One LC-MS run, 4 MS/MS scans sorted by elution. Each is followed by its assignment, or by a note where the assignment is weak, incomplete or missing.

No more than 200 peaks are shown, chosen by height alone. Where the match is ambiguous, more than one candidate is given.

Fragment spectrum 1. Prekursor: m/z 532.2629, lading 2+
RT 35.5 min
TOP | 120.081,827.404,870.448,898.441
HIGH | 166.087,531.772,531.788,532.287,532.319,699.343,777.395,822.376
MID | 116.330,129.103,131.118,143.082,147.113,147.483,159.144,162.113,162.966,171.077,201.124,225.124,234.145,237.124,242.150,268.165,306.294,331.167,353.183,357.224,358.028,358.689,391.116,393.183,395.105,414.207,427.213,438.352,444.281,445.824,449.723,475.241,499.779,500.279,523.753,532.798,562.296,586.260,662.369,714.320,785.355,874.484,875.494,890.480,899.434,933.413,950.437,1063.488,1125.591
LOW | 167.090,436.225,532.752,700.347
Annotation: imm. F (120.081), y1 (166.087), y1 iso1 (167.090), b2-NH3 (225.124), y2 (237.124), b2 (242.150), b3-H2O (353.183), b7 2+ (414.207), b8 2+ (449.723), precursor-NH3 2+ (523.753), b6 (699.343), b6 iso1 (700.347), y7 (822.376), b7 (827.404), a8 (870.448), b8 (898.441), y8-NH3 (933.413), y8 (950.437)
Possible peptides:
1. IQERGDQAF [highly likely]
Chemical formula: C45H70N14O16
Residues the ladder does not order: E3-D6

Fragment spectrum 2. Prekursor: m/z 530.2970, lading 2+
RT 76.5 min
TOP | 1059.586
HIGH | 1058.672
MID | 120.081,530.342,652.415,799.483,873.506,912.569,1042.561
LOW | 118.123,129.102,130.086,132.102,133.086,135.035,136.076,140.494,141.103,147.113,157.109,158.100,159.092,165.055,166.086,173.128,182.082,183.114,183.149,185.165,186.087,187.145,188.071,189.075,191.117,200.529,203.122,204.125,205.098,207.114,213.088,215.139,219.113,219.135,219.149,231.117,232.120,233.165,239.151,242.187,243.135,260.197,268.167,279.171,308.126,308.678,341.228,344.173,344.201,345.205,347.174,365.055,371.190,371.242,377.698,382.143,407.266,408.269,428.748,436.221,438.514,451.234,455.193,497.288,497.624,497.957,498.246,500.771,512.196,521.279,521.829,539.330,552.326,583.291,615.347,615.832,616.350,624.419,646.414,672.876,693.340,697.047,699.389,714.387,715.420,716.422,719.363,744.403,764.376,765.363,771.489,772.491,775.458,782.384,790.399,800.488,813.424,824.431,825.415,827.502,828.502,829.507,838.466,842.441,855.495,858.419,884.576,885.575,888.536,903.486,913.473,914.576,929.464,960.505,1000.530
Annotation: imm. F (120.081), imm. W (159.092), y1 (205.098), b3 (341.228), y2-NH3 (344.173), b5 (552.326), b6 (699.389), y5 (719.363), y6 (790.399), a7 (827.502), b7-NH3 (838.466), b7 (855.495), y7 (903.486), precursor (1059.586)
Possible peptides:
1. RLAPNFRW [about even]

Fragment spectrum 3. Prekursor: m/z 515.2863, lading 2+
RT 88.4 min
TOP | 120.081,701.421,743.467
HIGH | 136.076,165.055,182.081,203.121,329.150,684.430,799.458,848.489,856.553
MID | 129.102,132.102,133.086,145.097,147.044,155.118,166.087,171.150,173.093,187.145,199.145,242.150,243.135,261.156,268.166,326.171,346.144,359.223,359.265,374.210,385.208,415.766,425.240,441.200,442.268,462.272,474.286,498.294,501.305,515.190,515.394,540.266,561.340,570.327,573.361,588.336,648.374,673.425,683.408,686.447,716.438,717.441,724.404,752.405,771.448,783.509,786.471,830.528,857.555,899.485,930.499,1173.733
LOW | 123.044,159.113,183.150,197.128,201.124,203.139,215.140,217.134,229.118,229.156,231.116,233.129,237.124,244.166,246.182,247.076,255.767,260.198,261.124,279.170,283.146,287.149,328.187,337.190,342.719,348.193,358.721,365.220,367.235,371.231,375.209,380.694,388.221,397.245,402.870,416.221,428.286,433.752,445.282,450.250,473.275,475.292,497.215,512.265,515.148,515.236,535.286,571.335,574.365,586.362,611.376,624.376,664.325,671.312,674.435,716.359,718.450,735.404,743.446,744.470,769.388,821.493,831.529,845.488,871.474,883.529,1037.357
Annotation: none
Possible peptides: no reliable match
A peptide near this m/z would explain some peaks: ATLGLVDIVK, charge 2, m/z 514.82; its peaks: b2 (173.093), y2 (246.182), y3 (359.265), y5 (573.361), y6 (686.447), y7 (743.467), y8 (856.553)

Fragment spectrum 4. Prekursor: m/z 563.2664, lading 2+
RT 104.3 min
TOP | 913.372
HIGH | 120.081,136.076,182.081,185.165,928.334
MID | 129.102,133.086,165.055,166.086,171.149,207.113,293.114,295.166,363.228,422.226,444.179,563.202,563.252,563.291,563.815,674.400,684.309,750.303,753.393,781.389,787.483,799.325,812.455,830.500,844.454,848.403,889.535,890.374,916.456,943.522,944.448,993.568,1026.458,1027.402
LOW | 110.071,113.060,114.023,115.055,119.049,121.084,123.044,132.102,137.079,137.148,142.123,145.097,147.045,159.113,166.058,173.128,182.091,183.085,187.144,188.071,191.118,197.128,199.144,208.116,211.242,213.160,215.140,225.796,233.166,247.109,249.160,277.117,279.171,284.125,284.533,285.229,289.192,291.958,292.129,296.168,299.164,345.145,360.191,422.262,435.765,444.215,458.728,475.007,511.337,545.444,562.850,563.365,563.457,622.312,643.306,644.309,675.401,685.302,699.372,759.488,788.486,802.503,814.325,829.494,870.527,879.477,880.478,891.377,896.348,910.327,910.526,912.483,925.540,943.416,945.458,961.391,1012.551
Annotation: imm. Y (136.076), imm. Y iso1 (137.079), y1 (182.081), y1 iso1 (183.085), a2 (185.165), b2 (213.160), y2-H2O (292.129), y2-NH3 (293.114), y5 (684.309), y6 (799.325), y7-NH3 (896.348), y7 (913.372), a8 (916.456), b8 (944.448), b8 iso1 (945.458), y8 (1026.458)
Possible peptides:
1. VINDLNM(ox)QY [highly likely]
Chemical formula: C48H76N12O17S
Residues the ladder does not order: L5-Q8

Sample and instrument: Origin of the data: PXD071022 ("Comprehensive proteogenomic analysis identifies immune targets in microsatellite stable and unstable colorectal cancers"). Sample origin: Homo sapiens. Recorded for this sample: material: primary tumor tissue (colon); clinical group: gastrointestinal stromal tumor; extract: HLA class I peptides (W6/32 immunoprecipitation). Peptides analyzed as is, no protease digest. Mass spectrometer used: Orbitrap Ascend.